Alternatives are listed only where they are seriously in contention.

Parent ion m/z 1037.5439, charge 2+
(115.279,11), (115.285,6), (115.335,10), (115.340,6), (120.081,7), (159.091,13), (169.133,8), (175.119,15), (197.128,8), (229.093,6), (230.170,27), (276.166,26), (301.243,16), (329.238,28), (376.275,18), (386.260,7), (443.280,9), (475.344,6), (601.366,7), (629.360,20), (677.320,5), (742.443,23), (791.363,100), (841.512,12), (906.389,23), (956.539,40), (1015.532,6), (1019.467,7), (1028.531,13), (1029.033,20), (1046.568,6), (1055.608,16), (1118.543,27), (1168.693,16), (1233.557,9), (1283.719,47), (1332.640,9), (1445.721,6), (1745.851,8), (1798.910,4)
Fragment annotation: y1 175.119; y2 276.166; y6 677.320; y7 791.363; y8 906.389; y9 1019.467; y10 1118.543; y12 1332.640; y13 1445.721; y16 1745.851; b1 329.238; b2 386.260; b3 443.280; b4 629.360; b5 742.443; b6 841.512; b7 956.539; b8 1055.608; b9 1168.693; b10 1283.719; b15 1798.910; a1 301.243; a4 601.366; p-H2O^2+ 1028.531; p-NH3^2+ 1029.033; W immonium 159.091; intact tag 230.170
Best hit: (tmt)-VGGWIVDVLN(deam)NTGNETR (0.98)
Modifications: a TMT 6/10/11-plex tag on the N-terminus and deamidation on N10
Theoretical neutral mass: 2073.0694 Da
Intensity explained: 84%
Protein match: Serine hydroxymethyltransferase (glyA, A0ABX6NE86)
Residues: 376-392
Taxon: Oceanidesulfovibrio marinus

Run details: Material from Oceanidesulfovibrio marinus was analysed. Sample conditions: run type: fraction series; strain: CS1; material: cells. The sample was digested using trypsin. Instrument and fragmentation method: Q Exactive Plus, HCD.